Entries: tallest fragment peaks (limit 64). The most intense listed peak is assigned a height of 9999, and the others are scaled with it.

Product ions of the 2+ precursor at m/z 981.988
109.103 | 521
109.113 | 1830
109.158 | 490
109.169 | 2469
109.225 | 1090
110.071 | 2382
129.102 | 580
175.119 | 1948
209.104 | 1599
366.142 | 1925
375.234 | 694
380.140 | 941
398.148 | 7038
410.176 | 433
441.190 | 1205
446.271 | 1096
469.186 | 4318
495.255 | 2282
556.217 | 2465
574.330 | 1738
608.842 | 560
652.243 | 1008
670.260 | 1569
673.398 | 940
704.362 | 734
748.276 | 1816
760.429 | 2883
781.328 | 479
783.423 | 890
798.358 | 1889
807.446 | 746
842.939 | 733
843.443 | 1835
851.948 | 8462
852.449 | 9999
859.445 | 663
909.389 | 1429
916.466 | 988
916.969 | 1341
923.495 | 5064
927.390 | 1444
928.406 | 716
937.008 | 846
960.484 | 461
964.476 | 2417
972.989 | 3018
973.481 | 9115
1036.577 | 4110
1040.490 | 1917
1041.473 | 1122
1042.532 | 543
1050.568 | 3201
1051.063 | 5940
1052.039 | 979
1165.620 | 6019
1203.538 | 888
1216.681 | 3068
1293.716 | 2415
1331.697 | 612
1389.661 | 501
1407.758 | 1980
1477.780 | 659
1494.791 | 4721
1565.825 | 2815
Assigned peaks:
y(15)^2 iso1	852.45
precursor-NH3^2	973.48
y(15)^2	851.95
b(3)	398.15
y(10)	1165.62
y(8)	923.50
y(13)	1494.79
b(4)	469.19
y(9)	1036.58
precursor-H2O^2	972.99
y(7)	760.43
y(14)	1565.83
b(5)	556.22
y(11)	1293.72
imm H	110.07
y(12)	1407.76
y(1)	175.12
b(9)	1040.49
b(7)	798.36
y(5)	574.33
internal HA	209.10
b(6)	670.26
b(8)	927.39
b(8)-H2O	909.39
y(16)^2 iso1	916.97
a(4)	441.19
y(4)	446.27
y(16)^2	916.47
b(3)-H2O	380.14
y(6)	673.40
y(14)^2	783.42
b(10)	1203.54
y(15)-H2O^2	842.94
y(3)	375.23
b(7)-NH3	781.33
internal HASN	410.18
Peptide matches:
1) MEHASNKEIYSVQATVR	99%
Calculated mass: 1961.9629 Da
Bonds covered: 15 of 16
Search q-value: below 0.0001
Precursor neutral mass: 1961.961 Da
Order not shown by the fragments: T15-V16

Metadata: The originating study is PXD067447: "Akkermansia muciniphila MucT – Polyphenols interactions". The origin of the sample is Akkermansia muciniphila ATCC BAA-835. The sample: strain: MucT (ATCC BAA-835); material: cells; medium: basal medium; treatment: vehicle control; time: 21 h. The enzyme used for digestion was trypsin. For these measurements the instrument was Orbitrap Exploris 480 and fragmentation was done by HCD.